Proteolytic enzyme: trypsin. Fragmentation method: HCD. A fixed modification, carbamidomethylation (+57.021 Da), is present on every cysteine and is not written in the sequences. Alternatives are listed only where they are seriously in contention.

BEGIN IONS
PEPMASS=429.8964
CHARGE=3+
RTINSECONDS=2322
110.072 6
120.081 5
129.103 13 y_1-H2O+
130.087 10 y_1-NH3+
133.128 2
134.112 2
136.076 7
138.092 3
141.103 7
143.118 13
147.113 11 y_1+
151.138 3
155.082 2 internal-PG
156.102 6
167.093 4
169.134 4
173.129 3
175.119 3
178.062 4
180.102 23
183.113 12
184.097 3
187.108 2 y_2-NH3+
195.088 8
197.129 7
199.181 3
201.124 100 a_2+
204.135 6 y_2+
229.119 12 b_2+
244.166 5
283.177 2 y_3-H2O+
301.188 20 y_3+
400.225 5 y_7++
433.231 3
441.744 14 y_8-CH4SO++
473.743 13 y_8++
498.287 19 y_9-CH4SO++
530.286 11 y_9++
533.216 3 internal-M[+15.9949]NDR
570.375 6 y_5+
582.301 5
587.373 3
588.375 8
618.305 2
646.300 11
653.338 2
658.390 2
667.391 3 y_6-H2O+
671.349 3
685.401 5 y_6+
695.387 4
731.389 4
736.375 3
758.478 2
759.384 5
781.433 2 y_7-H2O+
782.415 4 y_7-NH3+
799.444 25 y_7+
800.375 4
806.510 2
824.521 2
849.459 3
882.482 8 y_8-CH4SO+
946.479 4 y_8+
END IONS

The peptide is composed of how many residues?
The peptide has 11 residues.

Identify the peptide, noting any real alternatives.
DLLM[+15.9949]NDRLPGK (0.99)

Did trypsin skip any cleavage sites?
Total missed: 1 (after R7).

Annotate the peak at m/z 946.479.
m/z: 946.479 | Ion: y_8+ | Description: the last 8 residues (MNDRLPGK), charge 1+

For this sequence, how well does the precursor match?
m/z (calc) = 429.8957; error = +1.6 ppm.